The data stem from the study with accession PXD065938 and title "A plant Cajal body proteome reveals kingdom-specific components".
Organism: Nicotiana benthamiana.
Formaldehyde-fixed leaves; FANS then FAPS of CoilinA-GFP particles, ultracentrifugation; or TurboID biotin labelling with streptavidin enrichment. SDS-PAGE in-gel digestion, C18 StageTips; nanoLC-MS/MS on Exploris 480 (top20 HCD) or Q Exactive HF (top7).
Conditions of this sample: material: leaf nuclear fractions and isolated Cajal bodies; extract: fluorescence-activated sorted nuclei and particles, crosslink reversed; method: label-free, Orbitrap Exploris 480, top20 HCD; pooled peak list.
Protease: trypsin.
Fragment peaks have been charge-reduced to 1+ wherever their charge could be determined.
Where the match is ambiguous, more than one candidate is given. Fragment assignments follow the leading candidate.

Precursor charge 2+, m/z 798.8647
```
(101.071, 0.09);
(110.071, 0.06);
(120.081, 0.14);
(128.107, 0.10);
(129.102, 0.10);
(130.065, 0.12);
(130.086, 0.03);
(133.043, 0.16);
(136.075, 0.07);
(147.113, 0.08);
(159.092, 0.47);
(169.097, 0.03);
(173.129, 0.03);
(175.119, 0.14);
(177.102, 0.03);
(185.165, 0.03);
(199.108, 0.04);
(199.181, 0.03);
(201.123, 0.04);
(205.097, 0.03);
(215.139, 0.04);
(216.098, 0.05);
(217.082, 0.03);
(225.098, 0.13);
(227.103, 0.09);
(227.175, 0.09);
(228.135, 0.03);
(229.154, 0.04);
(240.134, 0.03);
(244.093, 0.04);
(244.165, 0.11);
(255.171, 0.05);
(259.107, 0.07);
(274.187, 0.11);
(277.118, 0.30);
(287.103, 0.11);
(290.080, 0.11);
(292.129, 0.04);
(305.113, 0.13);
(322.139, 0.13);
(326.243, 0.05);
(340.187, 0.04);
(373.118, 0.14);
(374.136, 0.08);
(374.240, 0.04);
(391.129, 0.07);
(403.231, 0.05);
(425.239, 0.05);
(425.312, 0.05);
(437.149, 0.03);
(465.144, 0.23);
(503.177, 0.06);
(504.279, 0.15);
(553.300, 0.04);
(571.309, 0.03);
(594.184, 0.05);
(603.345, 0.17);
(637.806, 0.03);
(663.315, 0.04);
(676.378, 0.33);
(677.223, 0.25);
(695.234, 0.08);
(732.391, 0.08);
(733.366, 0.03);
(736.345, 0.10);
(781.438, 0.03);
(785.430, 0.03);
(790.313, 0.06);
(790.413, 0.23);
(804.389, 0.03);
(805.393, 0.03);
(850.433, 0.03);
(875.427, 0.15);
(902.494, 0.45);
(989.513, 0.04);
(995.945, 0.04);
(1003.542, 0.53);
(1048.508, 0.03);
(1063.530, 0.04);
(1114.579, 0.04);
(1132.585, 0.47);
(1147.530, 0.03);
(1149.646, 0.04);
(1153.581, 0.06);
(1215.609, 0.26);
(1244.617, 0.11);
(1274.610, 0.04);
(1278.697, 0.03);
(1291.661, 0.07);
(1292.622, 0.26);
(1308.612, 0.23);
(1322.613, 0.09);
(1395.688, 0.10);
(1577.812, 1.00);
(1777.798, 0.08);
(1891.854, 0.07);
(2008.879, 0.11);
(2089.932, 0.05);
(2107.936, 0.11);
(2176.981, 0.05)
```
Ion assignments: 175.119 -> y1 | 274.187 -> y2 | 403.231 -> y3 | 504.279 -> y4 | 603.345 -> y5 | 732.391 -> y6 | 902.494 -> y8 | 1003.542 -> y9 | 1132.585 -> y10 | 1292.622 -> y11 | 305.113 -> b2 | 465.144 -> b3 | 594.184 -> b4 | 695.234 -> b5 | 1114.579 -> y10-H2O | 1274.610 -> y11-H2O | 637.806 -> y11-H2O^2 | 287.103 -> b2-H2O | 677.223 -> b5-H2O | 790.313 -> b6-H2O | 277.118 -> a2 | 437.149 -> a3 | 373.118 -> int C[+57.0215]ET-H2O | 391.129 -> int C[+57.0215]ET | 120.081 -> imm F | 133.043 -> imm C(cam)
Hits:
  [+42.0106]-DFC[+57.0215]ETIGEVTEVR - fair, 80%
Measured neutral mass: 1595.715 Da